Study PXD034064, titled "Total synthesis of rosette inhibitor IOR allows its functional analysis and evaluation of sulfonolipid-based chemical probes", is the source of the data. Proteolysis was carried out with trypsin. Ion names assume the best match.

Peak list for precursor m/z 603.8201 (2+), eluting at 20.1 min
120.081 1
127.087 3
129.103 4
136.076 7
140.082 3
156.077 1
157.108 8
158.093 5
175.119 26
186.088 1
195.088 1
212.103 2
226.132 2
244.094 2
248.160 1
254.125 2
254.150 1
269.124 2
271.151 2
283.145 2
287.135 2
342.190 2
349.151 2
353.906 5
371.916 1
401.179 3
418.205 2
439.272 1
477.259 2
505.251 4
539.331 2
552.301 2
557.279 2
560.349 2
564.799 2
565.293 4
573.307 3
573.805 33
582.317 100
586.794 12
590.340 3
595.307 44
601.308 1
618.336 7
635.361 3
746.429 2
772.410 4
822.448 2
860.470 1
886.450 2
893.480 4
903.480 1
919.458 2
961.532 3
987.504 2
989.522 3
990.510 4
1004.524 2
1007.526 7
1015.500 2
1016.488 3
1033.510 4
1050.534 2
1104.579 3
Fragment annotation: 175.12 -> y1 +R, 418.21 -> y3 +NE, 1050.53 -> y8, 271.15 -> b2 +RN, 342.19 -> b3 +A, 505.25 -> b4 +Y, 618.34 -> b5 +L, 903.48 -> b7 +K[+43.0058]N, 157.11 -> y1-H2O, 158.09 -> y1-NH3, 287.14 -> y2-NH3, 401.18 -> y3-NH3, 919.46 -> y7-NH3, 1033.51 -> y8-NH3, 254.13 -> b2-NH3, 601.31 -> b5-NH3, 772.41 -> b6-NH3, 886.45 -> b7-NH3, 1015.50 -> b8-NH3, 477.26 -> a4, 590.34 -> a5, 595.31 -> prec-NH3++, 349.15 -> internal-NAY, 136.08 -> immonium Y
Suggested sequence: RNAYLK[+43.0058]NER - 90%
PTMs: carbamylation on K6
Formula: C50H83N19O16
Calculated monoisotopic mass: 1205.6265 Da
Intensity explained: 37%
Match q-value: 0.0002